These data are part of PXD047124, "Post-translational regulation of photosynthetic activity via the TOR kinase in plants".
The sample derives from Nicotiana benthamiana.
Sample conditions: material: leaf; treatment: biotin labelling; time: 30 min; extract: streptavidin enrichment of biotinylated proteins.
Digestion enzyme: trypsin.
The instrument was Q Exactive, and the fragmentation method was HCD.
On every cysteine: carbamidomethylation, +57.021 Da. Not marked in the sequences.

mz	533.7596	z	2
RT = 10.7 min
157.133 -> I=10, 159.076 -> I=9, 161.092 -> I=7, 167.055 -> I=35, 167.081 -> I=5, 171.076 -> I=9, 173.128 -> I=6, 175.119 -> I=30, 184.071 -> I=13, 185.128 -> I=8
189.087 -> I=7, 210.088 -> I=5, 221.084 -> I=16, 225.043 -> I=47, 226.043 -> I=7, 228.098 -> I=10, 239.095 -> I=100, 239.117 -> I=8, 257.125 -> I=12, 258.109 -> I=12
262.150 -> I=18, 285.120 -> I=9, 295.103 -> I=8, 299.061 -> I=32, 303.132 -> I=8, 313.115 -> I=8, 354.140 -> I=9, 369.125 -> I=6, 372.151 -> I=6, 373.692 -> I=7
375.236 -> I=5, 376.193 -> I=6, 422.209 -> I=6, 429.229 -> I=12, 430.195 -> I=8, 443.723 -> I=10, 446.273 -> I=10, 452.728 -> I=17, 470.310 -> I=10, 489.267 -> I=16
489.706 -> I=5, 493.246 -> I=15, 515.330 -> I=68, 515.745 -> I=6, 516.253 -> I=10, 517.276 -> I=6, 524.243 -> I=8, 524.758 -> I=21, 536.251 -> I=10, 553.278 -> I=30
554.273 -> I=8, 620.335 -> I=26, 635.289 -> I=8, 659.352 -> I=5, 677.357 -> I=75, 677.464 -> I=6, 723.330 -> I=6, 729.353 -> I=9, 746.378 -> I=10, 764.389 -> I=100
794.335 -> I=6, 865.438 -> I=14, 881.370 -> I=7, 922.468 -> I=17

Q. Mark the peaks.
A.
175.12 y1
262.15 y2
375.24 y3
446.27 y4
620.34 y6
677.36 y7
764.39 y8
865.44 y9
922.47 y10
303.13 b4
659.35 y7-H2O
746.38 y8-H2O
373.69 y8-H2O^2+
452.73 y10-H2O^2+
184.07 b3-H2O
285.12 b4-H2O
372.15 b5-H2O
524.76 precursor-H2O^2+

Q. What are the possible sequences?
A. GSGTSGSSALSR (confidence 99%)